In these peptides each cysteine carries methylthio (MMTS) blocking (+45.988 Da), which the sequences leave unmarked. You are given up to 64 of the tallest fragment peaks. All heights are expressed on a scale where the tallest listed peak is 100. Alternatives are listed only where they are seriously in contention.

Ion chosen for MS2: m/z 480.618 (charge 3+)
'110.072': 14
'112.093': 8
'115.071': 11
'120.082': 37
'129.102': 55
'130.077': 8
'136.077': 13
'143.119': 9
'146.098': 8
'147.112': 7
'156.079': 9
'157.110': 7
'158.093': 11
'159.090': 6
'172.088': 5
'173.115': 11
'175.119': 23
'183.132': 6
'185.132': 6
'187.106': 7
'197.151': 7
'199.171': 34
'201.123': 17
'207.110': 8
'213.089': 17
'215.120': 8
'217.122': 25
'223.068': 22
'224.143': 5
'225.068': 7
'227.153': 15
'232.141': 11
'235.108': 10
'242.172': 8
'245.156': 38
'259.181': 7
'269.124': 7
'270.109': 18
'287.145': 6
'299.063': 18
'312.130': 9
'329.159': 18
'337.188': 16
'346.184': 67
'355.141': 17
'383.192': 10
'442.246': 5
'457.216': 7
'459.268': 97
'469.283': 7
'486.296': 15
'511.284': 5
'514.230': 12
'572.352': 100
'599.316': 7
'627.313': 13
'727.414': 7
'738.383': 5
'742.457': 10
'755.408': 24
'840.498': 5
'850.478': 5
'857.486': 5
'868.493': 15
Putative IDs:
1. KLPFPDGILINGR | 0.99
Modifications: none
Backbone bonds with an ion: 8 of 12
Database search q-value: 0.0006
Residues whose order the peaks leave open: K1-P5
Assignments: 175.119 [y1], 232.141 [y2], 346.184 [y3], 459.268 [y4], 572.352 [y5], 742.457 [y7], 857.486 [y8], 755.408 [b7], 868.493 [b8], 157.110 [y1-H2O], 158.093 [y1-NH3], 329.159 [y3-NH3], 469.283 [b4-NH3], 738.383 [b7-NH3], 850.478 [b8-H2O], 727.414 [a7], 840.498 [a8], 270.109 [int PDG], 383.192 [int PDGI], 514.230 [int PFPDG], 627.313 [int PFPDGI], 120.082 [F immonium]

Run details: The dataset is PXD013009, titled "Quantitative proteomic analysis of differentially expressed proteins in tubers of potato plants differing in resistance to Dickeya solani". The sample analysed here came from Solanum tuberosum. The sample: material: tuber tissue. Enzymatic digestion was performed using trypsin. Spectra from Q Exactive.